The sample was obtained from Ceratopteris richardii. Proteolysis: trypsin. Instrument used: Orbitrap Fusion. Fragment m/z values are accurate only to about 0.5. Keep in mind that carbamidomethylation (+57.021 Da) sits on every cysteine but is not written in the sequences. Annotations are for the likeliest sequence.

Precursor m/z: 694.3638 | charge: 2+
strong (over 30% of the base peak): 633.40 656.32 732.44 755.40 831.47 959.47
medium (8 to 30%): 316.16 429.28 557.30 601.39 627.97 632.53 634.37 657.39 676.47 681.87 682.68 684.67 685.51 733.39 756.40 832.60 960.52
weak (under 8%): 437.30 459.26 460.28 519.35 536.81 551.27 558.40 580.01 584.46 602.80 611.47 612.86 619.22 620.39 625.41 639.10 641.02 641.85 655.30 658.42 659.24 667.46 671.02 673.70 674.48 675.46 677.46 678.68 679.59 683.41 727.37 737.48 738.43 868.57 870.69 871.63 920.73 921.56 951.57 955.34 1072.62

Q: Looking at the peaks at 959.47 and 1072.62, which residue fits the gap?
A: The match is leucine or isoleucine (L/I): gap 113.15, residue mass 113.08.

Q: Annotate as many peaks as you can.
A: 437.30 y3 | 633.40 y5 | 732.44 y6 | 831.47 y7 | 959.47 y8 | 1072.62 y9 | 536.81 y9++ | 601.39 y10++ | 316.16 b3 | 429.28 b4 | 557.30 b5 | 656.32 b6 | 755.40 b7 | 951.57 b9 | 519.35 y4-NH3 | 737.48 b7-H2O | 685.51 parent-H2O++ | 558.40 b5 isotope | 634.37 y5 isotope | 657.39 b6 isotope | 733.39 y6 isotope | 756.40 b7 isotope | 832.60 y7 isotope | 960.52 y8 isotope

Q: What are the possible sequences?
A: GEEIQVVPVFDR
P(correct): 99%
Competing matches: -

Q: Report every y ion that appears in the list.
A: y3, y5, y6, y7, y8, y9 and y10.

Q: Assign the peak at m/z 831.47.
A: The signal at m/z 831.47 corresponds to y7, namely the last 7 residues (VVPVFDR), charge 1+.

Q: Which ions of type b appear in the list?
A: b3, b4, b5, b6, b7 and b9.